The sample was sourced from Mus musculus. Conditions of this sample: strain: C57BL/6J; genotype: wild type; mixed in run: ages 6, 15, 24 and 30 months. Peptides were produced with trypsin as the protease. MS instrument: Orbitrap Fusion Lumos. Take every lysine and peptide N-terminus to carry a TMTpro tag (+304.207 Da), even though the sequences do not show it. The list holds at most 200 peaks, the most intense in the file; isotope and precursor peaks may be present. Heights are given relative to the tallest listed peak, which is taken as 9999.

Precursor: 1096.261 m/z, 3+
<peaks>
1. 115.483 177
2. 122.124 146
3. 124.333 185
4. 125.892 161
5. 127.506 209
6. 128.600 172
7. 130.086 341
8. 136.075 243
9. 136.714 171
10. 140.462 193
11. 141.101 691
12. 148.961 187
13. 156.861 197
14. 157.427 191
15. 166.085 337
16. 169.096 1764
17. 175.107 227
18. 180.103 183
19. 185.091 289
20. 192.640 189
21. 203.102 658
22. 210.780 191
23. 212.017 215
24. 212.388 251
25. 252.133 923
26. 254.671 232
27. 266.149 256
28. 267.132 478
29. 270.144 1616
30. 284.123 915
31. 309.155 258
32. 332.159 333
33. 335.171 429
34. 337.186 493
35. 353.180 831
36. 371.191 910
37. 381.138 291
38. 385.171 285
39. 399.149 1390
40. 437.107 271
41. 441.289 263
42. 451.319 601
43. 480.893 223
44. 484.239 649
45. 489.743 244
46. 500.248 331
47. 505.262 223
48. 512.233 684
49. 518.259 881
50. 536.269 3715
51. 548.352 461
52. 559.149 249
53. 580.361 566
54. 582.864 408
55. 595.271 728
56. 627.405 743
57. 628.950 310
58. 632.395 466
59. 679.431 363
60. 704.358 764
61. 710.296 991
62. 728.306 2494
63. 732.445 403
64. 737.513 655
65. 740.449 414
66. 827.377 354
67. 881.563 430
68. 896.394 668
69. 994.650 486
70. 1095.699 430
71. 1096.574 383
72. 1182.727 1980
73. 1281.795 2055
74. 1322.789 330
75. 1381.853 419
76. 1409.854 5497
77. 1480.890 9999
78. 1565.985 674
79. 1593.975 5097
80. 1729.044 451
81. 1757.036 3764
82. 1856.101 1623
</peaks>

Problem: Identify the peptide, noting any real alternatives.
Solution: KGSITSVQAIYVPADDLTDPAPATTF
Probability correct: 0.99

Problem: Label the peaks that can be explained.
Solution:
y1 166.085
y2 267.132
y5 536.269
y7 704.358
b1 737.513
b3 881.563
b3^2 441.289
b4 994.650
b5^2 548.352
b6 1182.727
b7 1281.795
b8 1409.854
b9 1480.890
b10 1593.975
b11 1757.036
b12 1856.101
y5-H2O 518.259
b6-H2O^2 582.864
b7-H2O^2 632.395
a8 1381.853
a10 1565.985
a11 1729.044
internal-PA-CO 141.101
internal-PA 169.096
internal-TT-CO 175.107
internal-TT-H2O 185.091
internal-TT 203.102
internal-PAT-H2O 252.133
internal-PAP 266.149
internal-PAT 270.144
internal-PAD 284.123
internal-PAPA 337.186
internal-PATT 371.191
internal-TDPA 385.171
internal-PADD 399.149
internal-PADDL 512.233
Y immonium 136.075

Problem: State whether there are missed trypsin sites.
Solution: The number of missed sites is 1: after K1.

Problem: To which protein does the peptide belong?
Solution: ATP synthase F(1) complex catalytic subunit beta, mitochondrial (Atp5f1b, P56480), residues 351 to 376.

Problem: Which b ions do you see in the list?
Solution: b1, b3, b4, b5, b6, b7, b8, b9, b10, b11 and b12.

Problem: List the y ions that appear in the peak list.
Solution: y1, y2, y5 and y7.